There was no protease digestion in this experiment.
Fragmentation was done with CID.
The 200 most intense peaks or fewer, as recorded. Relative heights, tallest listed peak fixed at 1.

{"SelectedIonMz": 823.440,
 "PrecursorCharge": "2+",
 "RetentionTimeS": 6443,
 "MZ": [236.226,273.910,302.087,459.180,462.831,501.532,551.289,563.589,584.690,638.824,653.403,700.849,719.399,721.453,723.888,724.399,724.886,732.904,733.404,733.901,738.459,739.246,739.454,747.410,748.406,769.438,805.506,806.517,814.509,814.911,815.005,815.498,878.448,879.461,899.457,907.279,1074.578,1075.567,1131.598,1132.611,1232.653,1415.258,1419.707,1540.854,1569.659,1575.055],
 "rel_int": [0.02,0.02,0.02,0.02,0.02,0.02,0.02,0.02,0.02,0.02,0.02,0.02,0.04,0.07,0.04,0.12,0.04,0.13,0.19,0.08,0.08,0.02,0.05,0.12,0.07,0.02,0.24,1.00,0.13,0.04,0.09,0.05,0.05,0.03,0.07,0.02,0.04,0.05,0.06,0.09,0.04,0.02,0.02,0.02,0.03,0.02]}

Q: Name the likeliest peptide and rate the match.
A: ATQLTGPVMPVRNVY
Assignment confidence: 0.99

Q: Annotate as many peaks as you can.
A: y4 (551.289) | b14-H2O²⁺ (723.888) | b14-NH3²⁺ (724.399) | b14²⁺ (732.904) | b14²⁺ M+1 (733.404) | b14²⁺ M+2 (733.901) | y6 (747.410) | prec-NH3²⁺ (814.911) | y7 (878.448) | b9 (899.457) | y9 (1074.578) | y10 (1131.598) | y11 (1232.653)